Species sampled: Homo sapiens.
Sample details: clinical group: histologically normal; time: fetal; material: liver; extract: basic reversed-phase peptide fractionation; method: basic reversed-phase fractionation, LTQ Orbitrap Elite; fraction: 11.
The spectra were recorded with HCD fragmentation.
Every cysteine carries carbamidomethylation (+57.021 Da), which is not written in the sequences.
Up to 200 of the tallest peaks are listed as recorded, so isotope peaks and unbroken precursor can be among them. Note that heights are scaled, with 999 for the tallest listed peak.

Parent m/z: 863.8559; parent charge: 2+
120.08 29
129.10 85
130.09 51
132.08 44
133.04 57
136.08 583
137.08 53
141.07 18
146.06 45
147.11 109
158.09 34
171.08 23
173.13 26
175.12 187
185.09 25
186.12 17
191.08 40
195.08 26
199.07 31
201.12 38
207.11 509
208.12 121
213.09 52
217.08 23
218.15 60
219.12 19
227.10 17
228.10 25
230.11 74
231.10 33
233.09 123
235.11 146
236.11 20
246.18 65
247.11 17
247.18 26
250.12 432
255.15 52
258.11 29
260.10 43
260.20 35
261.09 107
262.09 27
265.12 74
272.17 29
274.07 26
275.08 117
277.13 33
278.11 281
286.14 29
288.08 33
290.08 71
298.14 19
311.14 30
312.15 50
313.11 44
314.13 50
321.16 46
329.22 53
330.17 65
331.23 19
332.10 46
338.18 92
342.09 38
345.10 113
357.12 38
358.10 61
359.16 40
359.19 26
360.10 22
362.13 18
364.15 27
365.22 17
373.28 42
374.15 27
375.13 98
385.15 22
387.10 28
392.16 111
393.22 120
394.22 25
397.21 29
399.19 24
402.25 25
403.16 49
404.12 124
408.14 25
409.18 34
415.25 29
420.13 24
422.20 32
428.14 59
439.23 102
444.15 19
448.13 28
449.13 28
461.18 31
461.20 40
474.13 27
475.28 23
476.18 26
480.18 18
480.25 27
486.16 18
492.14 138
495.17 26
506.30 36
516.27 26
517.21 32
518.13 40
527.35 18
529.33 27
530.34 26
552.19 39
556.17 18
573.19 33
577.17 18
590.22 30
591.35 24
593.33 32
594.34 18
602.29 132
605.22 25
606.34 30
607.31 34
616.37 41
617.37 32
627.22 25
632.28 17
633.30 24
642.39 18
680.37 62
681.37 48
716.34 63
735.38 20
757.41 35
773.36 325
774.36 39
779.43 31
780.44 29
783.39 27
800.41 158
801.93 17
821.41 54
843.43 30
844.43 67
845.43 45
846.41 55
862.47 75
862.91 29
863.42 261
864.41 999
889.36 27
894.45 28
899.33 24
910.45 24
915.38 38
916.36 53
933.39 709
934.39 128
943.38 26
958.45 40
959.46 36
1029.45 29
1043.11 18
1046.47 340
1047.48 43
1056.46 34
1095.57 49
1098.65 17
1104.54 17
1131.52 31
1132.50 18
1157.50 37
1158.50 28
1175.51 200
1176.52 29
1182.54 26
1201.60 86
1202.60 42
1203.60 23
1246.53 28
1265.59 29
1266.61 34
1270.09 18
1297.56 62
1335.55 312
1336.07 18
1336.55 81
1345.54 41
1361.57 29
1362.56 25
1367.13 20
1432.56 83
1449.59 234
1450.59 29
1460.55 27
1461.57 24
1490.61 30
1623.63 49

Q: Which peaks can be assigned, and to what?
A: 133.04 = immonium C(cam) | 136.08 = immonium Y | 137.08 = immonium Y iso1 | 158.09 = y1-NH3 | 175.12 = y1 | 250.12 = a2 | 260.10 = b2-H2O | 261.09 = b2-NH3 | 262.09 = CE-CO internal | 265.12 = YT internal | 275.08 = NC internal | 278.11 = b2 | 290.08 = CE internal | 321.16 = y2-NH3 | 332.10 = CGN internal | 338.18 = y2 | 374.15 = b3-H2O | 375.13 = b3-NH3 | 385.15 = CEI-H2O internal | 392.16 = b3 | 403.16 = CEI internal | 404.12 = NCE internal | 422.20 = y3-NH3 | 439.23 = y3 | 495.17 = CGNY internal | 517.21 = NCEI internal | 552.19 = b4 | 602.29 = y4 | 716.34 = y5 | 773.36 = y6 | 774.36 = y6 iso1 | 915.38 = y7-H2O | 916.36 = y7-NH3 | 933.39 = y7 | 934.39 = y7 iso1 | 1029.45 = y8-NH3 | 1046.47 = y8 | 1047.48 = y8 iso1 | 1157.50 = y9-H2O | 1158.50 = y9-H2O iso1 | 1175.51 = y9 | 1176.52 = y9 iso1 | 1335.55 = y10 | 1336.55 = y10 iso1 | 1432.56 = y11-NH3 | 1449.59 = y11 | 1450.59 = y11 iso1

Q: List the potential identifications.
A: NYNCEICGNYTYR (prob. 0.90)

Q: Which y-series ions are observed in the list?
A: y1, y2, y3, y4, y5, y6, y7, y8, y9, y10 and y11.

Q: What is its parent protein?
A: Splicing factor 3A subunit 3 (SF3A3, Q12874), residues 405 to 417.